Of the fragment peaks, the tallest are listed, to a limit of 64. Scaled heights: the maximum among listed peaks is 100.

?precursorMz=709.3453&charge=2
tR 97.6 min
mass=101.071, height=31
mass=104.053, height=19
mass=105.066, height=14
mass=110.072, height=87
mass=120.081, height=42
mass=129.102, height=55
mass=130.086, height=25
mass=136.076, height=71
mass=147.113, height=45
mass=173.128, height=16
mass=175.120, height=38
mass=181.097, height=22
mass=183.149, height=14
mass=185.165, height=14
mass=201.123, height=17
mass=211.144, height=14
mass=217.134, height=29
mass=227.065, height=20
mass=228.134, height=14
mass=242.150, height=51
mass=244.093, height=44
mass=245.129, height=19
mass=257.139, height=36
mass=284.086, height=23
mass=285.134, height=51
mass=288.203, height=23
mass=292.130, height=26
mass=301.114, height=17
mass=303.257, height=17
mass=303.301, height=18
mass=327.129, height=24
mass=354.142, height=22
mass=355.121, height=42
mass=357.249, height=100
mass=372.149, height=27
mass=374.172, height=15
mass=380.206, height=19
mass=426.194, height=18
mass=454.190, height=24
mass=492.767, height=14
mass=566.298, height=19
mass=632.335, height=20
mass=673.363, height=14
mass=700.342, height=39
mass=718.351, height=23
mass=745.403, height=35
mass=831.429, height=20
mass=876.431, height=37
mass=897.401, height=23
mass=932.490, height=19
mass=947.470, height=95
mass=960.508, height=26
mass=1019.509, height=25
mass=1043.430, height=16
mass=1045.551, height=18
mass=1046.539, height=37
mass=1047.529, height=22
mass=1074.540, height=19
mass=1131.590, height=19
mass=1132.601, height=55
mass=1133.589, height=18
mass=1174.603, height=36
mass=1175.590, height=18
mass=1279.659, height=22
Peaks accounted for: y1 +K (147.11); y3 +PL (357.25); y7 (876.43); y8 +A (947.47); y9 +V (1046.54); y11 +GA (1174.60); b2 +QD (244.09); b3 +G (301.11); b4 +A (372.15); y1-H2O (129.10); y1-NH3 (130.09); b2-NH3 (227.07); b3-NH3 (284.09); b4-H2O (354.14); b4-NH3 (355.12); b5-NH3 (454.19); b10-H2O (1043.43); a1 (101.07); precursor-H2O++ (700.34); int(GAV) (228.13); int(AVA) (242.15); imm M (104.05)
Suggested sequence: QDGAVAMEMQPLK [99%]
Modifications: none | Calculated monoisotopic mass: 1416.6741 Da | Precursor mass error: +1.4 ppm | Backbone bonds with an ion: 7 of 12 | Protein's organism: Homo sapiens | Stretches of unproven order: Q1-D2, M7-Q10, P11-L12

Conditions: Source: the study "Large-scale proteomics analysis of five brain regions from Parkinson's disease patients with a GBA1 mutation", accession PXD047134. Sampled organism(s): Homo sapiens. Recorded for this sample: material: brain tissue; clinical group: idiopathic Parkinson's disease. The proteins had been digested by trypsin. The fragmentation method was HCD, and the measurements were made on Q Exactive HF.